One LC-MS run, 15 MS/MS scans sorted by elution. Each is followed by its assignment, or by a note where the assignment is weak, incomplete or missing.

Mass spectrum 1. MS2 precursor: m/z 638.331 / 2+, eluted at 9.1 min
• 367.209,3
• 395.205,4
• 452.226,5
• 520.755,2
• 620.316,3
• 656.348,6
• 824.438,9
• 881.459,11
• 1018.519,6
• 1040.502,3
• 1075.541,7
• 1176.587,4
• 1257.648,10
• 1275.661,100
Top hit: VTGHGPAPAGGGAAR, probability 90%
Elemental formula: C53H86N20O17; Theoretical neutral mass: 1274.6480 Da; Bond coverage: 6 of 14; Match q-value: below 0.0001; Organism: Caulobacter vibrioides; Order taken from the database: P6-A7, P8-R15
Peak annotations:
  656.35 y8
  824.44 y10
  881.46 y11
  1018.52 y12
  1075.54 y13
  1176.59 y14
  395.21 b4
  452.23 b5
  620.32 b7
  367.21 a4
  1275.66 prec

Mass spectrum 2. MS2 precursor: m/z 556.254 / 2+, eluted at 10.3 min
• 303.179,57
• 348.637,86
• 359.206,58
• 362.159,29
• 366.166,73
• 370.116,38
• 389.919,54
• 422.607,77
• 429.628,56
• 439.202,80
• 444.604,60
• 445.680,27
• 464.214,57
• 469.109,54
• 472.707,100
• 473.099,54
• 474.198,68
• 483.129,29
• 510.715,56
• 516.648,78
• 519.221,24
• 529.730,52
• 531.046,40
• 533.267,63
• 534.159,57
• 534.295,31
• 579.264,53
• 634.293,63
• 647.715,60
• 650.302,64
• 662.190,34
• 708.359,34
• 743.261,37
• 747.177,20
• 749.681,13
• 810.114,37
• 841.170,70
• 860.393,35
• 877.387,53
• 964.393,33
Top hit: FSQTDSSPSR, probability 90%
Elemental formula: C45H70N14O19; Theoretical neutral mass: 1110.4942 Da; Bond coverage: 4 of 9; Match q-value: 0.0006; Organism: Caulobacter vibrioides; Order taken from the database: F1-S2, Q3-T4, P8-R10
Peak annotations:
  359.21 y3
  533.27 y5
  877.39 y8
  439.20 y8++
  464.21 b4
  366.17 y7-H2O++
  474.20 y9-NH3++

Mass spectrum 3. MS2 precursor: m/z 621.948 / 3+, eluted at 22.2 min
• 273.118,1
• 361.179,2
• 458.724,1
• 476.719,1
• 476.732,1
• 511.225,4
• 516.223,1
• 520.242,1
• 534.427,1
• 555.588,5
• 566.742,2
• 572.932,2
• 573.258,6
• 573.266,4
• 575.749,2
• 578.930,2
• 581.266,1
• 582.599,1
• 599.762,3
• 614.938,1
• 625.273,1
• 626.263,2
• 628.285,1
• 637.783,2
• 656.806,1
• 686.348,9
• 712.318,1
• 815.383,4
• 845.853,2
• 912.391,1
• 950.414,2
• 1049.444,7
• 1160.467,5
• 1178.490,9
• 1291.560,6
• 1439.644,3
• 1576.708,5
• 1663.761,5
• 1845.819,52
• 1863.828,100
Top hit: EASHQLMDHELPDADR, probability 99%
Elemental formula: C76H118N24O29S; Theoretical neutral mass: 1862.8217 Da; Bond coverage: 10 of 15; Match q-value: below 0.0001; Organism: Caulobacter vibrioides; Order taken from the database: Q5-L6, M7-D8, P12-D13, A14-R16
Peak annotations:
  361.18 y3
  573.27 y5
  686.35 y6
  815.38 y7
  476.73 y8++
  599.76 y10++
  1439.64 y12
  1576.71 y13
  1663.76 y14
  578.93 y15+++
  912.39 b8
  1049.44 b9
  1178.49 b10
  1291.56 b11
  273.12 y2-NH3
  516.22 b9-H2O++
  1160.47 b10-H2O
  637.78 b11-NH3++
  1863.83 prec

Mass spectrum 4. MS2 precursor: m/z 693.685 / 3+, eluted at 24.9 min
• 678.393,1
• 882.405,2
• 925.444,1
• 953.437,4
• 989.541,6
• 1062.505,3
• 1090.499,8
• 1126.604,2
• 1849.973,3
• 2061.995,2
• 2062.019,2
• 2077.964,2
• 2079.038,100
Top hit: NDRPAAEQAHPVDLYVGAR, probability 90%
Elemental formula: C89H139N29O29; Theoretical neutral mass: 2078.0293 Da; Bond coverage: 5 of 18; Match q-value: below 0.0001; Organism: Caulobacter vibrioides; Order taken from the database: N1-D2, R3-Q8, P11-D13, L14-R19
Peak annotations:
  678.39 y6
  989.54 y9
  1126.60 y10
  1849.97 y17
  882.41 b8
  953.44 b9
  1090.50 b10
  925.44 a9
  1062.51 a10
  2079.04 prec

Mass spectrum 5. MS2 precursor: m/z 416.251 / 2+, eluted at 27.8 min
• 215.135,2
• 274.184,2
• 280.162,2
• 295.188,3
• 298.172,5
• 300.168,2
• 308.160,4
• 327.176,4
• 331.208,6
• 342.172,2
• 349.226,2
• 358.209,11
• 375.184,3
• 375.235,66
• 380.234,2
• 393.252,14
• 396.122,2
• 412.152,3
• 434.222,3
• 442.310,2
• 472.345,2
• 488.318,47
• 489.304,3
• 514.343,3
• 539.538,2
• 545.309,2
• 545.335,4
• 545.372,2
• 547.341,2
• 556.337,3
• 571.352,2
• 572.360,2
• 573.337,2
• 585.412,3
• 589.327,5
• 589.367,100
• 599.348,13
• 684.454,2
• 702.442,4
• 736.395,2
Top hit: ELTITVR, probability 99%
Elemental formula: C36H66N10O12; Theoretical neutral mass: 830.4862 Da; Bond coverage: 5 of 6; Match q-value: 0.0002; Organism: Caulobacter vibrioides; Order taken from the database: V6-R7
Peak annotations:
  274.18 y2
  375.24 y3
  488.32 y4
  589.37 y5
  295.19 y5++
  702.44 y6
  358.21 y3-NH3
  571.35 y5-H2O

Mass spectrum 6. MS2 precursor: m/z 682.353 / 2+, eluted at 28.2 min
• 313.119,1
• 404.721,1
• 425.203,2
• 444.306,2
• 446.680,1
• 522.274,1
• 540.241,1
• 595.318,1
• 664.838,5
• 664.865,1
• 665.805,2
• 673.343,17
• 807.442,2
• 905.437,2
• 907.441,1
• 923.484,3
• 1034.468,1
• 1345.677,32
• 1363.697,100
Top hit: QALEDSFEIRR, probability 60%; else something else, probability 40%
Peak annotations:
  444.31 y3
  807.44 y6
  905.44 y7-NH3
  425.20 b4-NH3
  540.24 b5-NH3
  673.34 prec-H2O++
  1363.70 prec

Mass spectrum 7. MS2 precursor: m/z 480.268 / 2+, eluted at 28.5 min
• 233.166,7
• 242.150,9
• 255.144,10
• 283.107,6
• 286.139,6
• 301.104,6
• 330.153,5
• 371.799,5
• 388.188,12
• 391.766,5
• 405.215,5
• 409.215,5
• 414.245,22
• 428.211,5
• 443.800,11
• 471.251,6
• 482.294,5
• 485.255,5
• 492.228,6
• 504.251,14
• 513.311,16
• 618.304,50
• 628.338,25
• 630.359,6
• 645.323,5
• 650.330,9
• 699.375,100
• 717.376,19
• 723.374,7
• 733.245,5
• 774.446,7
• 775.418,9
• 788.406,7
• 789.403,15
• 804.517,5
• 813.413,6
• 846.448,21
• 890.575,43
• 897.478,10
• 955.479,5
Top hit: IFADVAAPR, probability 99%
Elemental formula: C44H70N12O12; Theoretical neutral mass: 958.5236 Da; Bond coverage: 5 of 8; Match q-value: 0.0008; Organism: Caulobacter vibrioides; Order taken from the database: A6-R9
Peak annotations:
  414.25 y4
  513.31 y5
  628.34 y6
  699.38 y7
  846.45 y8
  255.14 y2-NH3
  233.17 a2
  242.15 int VAA
  286.14 int ADV

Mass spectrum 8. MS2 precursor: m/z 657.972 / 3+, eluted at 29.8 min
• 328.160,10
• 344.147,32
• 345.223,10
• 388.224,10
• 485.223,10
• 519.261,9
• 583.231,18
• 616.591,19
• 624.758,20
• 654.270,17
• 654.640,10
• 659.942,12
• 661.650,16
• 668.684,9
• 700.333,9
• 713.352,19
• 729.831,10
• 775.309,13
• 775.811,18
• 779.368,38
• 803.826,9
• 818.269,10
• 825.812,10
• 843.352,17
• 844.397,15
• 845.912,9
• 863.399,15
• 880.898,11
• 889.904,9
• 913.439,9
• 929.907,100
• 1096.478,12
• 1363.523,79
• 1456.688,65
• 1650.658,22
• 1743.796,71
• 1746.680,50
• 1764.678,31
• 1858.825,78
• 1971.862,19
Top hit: IDDATGVETTGHEWDGIR, probability 90%
Elemental formula: C83H126N24O32; Theoretical neutral mass: 1970.8970 Da; Bond coverage: 8 of 17; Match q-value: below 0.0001; Organism: Caulobacter vibrioides; Order taken from the database: V7-T10, G11-D15, G16-R18
Peak annotations:
  345.22 y3
  485.22 y8++
  700.33 y12++
  1456.69 y13
  779.37 y14++
  1743.80 y16
  1858.83 y17
  929.91 y17++
  344.15 b3
  863.40 y16-H2O++

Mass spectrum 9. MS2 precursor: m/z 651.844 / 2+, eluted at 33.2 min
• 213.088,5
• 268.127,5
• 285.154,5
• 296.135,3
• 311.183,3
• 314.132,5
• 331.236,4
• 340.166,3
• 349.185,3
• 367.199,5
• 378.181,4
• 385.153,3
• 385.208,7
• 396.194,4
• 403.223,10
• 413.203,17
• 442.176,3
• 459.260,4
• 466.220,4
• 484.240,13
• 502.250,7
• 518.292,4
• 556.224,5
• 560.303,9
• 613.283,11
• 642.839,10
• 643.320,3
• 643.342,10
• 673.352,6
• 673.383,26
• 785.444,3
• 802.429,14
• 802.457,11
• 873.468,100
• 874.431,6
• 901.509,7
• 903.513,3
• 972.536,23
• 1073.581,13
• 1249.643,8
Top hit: QC[Carbamidomethyl]LGNLVSNAVK, probability 60%; else something else, probability 40%
Peak annotations:
  518.29 y5
  901.51 y9
  385.15 b3-NH3
  442.18 b4-NH3
  556.22 b5-NH3
  642.84 prec-H2O++
  643.34 prec-NH3++
Probably mixed in: ETTVAELNDALK (2+, m/z 652.34): y3 331.24, b5 502.25, y5 560.30, y6 673.38, y7 802.43, y8 873.47, y9 972.54, y10 1073.58

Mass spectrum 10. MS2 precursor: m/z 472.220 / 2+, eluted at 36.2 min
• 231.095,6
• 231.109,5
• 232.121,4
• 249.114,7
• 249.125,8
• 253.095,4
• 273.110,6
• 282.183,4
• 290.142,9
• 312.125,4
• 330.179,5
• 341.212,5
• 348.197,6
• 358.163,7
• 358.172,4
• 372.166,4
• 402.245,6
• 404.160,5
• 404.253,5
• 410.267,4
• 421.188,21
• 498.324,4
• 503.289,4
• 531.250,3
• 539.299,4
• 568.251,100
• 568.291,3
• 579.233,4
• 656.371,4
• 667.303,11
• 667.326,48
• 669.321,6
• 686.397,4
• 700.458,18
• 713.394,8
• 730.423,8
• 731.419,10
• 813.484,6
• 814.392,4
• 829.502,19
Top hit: EFVFMDR, probability 99%
Elemental formula: C43H62N10O12S; Theoretical neutral mass: 942.4269 Da; Bond coverage: 5 of 6; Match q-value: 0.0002; Organism: Caulobacter vibrioides; Order taken from the database: D6-R7
Peak annotations:
  290.14 y2
  421.19 y3
  568.25 y4
  667.33 y5
  814.39 y6
  404.16 y3-NH3
  358.17 b3-H2O
  249.13 a2
  348.20 a3

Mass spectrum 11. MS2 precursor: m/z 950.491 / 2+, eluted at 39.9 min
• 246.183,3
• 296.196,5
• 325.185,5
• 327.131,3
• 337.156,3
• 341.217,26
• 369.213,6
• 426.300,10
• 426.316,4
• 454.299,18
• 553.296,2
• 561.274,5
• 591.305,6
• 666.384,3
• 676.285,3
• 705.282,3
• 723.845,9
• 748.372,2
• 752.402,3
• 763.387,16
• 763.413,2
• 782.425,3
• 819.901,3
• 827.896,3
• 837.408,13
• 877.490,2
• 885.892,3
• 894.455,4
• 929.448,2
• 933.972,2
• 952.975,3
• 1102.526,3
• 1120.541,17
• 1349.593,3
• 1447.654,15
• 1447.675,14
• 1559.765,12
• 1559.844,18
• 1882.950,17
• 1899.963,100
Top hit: LLNLPDNPPTAYDETVK, probability 99%
Elemental formula: C85H134N20O29; Theoretical neutral mass: 1898.9626 Da; Bond coverage: 8 of 16; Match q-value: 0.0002; Organism: Caulobacter vibrioides; Order taken from the database: P5-D6, P9-Y12, D13-T15, V16-K17
Peak annotations:
  246.18 y2
  591.31 y5
  1120.54 y10
  723.85 y13++
  1559.77 y14
  837.41 y15++
  341.22 b3
  454.30 b4
  666.38 b6
  877.49 b8
  1102.53 y10-H2O
  763.39 b7-NH3
  327.13 int PDN

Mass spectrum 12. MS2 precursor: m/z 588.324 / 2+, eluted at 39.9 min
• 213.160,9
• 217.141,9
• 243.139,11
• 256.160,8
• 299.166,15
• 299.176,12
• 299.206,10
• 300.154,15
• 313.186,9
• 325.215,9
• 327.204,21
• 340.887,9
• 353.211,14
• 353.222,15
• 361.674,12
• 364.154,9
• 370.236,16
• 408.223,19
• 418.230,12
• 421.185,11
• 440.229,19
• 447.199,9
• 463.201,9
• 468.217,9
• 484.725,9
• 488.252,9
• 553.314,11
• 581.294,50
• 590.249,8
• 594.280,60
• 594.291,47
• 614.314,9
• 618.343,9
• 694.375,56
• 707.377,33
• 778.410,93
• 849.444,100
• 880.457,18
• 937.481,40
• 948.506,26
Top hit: GGLVAALGENFK, probability 99%
Elemental formula: C53H86N14O16; Theoretical neutral mass: 1174.6346 Da; Bond coverage: 6 of 11; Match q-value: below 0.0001; Organism: Caulobacter vibrioides; Order taken from the database: G1-L3, G8-E9, N10-K12
Peak annotations:
  408.22 y3
  594.29 y5
  707.38 y6
  778.41 y7
  849.44 y8
  948.51 y9
  327.20 b4
  299.21 a4
  300.15 int LGE
  313.19 int AALG

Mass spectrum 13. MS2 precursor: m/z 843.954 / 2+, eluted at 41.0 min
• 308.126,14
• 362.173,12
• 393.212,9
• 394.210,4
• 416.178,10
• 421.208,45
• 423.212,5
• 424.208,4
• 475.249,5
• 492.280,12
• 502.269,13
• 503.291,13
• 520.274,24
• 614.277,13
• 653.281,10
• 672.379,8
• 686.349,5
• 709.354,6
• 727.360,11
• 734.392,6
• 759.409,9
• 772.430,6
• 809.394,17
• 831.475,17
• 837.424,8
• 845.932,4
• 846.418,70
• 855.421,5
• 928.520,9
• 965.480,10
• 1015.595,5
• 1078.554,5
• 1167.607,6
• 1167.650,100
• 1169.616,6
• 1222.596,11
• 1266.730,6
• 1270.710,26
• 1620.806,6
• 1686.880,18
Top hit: SGYLVPAAGVVEVNGVR, probability 90%
Elemental formula: C75H123N21O23; Theoretical neutral mass: 1685.9101 Da; Bond coverage: 5 of 16; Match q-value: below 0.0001; Organism: Caulobacter vibrioides; Order taken from the database: S1-Y3, P6-A8, G9-V10, V11-R17
Peak annotations:
  772.43 y7
  928.52 y9
  1167.65 y12
  1266.73 y13
  308.13 b3
  421.21 b4
  520.27 b5
  759.41 b8
  502.27 b5-H2O
  393.21 a4
  492.28 a5
Probably mixed in: AEQSPSAALSAAVAGVTR (2+, m/z 843.45): b4 416.18, y5 503.29, y9 831.48, b9 855.42, y11 1015.60, y14 1270.71

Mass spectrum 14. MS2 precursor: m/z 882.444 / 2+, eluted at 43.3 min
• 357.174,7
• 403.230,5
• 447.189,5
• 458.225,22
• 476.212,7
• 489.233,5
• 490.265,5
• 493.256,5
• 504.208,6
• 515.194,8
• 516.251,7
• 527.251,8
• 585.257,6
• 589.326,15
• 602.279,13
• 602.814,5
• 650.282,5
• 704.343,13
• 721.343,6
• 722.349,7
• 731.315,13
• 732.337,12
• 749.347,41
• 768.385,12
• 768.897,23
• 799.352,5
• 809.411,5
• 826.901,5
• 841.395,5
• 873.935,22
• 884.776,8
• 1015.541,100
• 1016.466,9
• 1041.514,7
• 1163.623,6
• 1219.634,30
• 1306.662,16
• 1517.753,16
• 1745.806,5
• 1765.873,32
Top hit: VEQTSGFPTLDVSLDR, probability 99%
Elemental formula: C76H122N20O28; Theoretical neutral mass: 1762.8737 Da; Bond coverage: 9 of 15; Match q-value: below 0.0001; Organism: Caulobacter vibrioides; Order taken from the database: V1-E2, P8-D11, L14-R16
Peak annotations:
  403.23 y3
  490.27 y4
  589.33 y5
  1015.54 y9
  1219.63 y11
  1306.66 y12
  768.39 y14++
  357.17 b3
  458.23 b4
  602.28 b6
  749.35 b7
  1517.75 y14-H2O
  527.25 b5-H2O
  585.26 b6-NH3
  873.94 prec-NH3++

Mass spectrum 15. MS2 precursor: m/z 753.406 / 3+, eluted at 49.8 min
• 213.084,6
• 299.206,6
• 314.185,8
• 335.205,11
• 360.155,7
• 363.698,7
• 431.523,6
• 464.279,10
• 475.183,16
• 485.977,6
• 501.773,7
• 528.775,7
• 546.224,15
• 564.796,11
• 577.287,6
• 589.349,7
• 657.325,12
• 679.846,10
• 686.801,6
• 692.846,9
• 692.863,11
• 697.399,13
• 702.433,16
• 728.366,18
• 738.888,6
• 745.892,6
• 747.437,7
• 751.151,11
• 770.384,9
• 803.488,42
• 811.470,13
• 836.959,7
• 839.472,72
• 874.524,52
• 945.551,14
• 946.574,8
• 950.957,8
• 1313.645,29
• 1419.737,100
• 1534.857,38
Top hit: LRDQLAAAPDFDAATLETVLK, probability 90%
Elemental formula: C100H164N26O33; Theoretical neutral mass: 2257.1954 Da; Bond coverage: 8 of 20; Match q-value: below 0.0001; Organism: Caulobacter vibrioides; Order taken from the database: L1-A6, P9-D12, E17-K21
Peak annotations:
  589.35 y5
  702.43 y6
  803.49 y7
  874.52 y8
  945.55 y9
  1419.74 y13
  745.89 y14++
  697.40 b6
  839.47 b8
  1313.65 b12
  657.33 b12++
  692.85 b13++
  728.37 b14++
  464.28 y9-H2O++
  770.38 b15-NH3++
  360.16 int PDF
  475.18 int PDFD

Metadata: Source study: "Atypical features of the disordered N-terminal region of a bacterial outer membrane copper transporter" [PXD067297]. Biological source: Caulobacter vibrioides NA1000. Digest: trypsin. Instrument = timsTOF Pro.